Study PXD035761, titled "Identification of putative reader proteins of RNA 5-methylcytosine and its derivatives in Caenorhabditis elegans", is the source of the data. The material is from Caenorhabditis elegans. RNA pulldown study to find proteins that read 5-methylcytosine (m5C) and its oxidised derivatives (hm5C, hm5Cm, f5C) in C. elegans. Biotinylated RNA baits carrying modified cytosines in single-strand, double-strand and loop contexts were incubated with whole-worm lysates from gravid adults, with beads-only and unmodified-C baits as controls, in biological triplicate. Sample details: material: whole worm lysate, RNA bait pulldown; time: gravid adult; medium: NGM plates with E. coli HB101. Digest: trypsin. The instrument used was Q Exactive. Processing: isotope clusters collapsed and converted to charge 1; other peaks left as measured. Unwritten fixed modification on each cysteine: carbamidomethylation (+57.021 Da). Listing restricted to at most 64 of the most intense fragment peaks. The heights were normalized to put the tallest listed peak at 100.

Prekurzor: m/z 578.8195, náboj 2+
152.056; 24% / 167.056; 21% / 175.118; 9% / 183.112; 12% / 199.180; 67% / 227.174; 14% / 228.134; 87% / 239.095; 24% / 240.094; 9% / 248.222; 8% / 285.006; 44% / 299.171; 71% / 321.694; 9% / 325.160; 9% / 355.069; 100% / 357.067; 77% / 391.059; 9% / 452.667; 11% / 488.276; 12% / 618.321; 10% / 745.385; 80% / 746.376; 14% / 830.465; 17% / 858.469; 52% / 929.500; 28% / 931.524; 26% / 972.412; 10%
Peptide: LNALQELEAR, probability 99%
Mods: none
Calculated mass: 1155.6248 Da
Matched intensity: 40%
Backbone bonds with an ion: 5 of 9
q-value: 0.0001
Protein match: Rootletin-like coiled-coil domain-containing protein (lfi-1, A0A5E4LWV7)
Order not shown by the fragments: L1-N2, Q5-E6, L7-A9
Matched peaks: 175.118 y1+ +R, 488.276 y4+ +LEA, 745.385 y6+ +QE, 858.469 y7+ +L, 929.500 y8+ +A, 228.134 b2+ +LN, 299.171 b3+ +A